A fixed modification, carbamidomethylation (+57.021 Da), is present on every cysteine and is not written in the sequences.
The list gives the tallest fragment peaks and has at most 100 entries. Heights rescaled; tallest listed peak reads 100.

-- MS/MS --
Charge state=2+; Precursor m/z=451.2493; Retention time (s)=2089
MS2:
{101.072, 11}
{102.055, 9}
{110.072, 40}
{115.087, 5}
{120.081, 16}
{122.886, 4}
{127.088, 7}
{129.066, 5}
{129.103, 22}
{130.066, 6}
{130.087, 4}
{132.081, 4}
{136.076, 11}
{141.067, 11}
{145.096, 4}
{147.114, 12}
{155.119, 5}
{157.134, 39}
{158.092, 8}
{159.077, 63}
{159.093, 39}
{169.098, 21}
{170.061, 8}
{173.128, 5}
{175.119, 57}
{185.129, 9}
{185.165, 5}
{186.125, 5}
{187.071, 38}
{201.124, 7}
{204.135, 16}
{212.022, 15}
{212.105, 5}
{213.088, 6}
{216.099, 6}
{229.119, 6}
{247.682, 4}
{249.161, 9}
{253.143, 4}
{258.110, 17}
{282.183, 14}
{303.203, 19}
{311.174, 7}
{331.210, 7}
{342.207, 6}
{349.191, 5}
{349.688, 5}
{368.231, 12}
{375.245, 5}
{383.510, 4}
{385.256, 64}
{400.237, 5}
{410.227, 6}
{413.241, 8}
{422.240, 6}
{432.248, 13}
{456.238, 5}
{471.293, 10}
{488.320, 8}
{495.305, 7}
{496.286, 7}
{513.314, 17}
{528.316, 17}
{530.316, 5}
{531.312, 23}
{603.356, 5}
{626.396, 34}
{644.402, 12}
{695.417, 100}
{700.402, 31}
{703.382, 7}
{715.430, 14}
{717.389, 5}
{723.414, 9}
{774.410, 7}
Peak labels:
mz,ion
147.114,y1
204.135,y2
303.203,y3
432.248,y4
531.312,y5
644.402,y6
187.071,b2
258.110,b3
129.103,y1-H2O
130.087,y1-NH3
186.125,y2-H2O
626.396,y6-H2O
159.077,a2
342.207,LVE internal
413.241,ALVE internal
102.055,imm E
Leading candidate: DAALVEVGK (90%)
Elemental formula: C39H68N10O14; Calculated monoisotopic mass: 900.4916 Da; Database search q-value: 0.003; Order not shown by the fragments: D1-A2

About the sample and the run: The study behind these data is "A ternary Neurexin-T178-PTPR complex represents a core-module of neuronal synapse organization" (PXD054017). Species listed for the study: Mus musculus and Rattus norvegicus. The digestion used trypsin.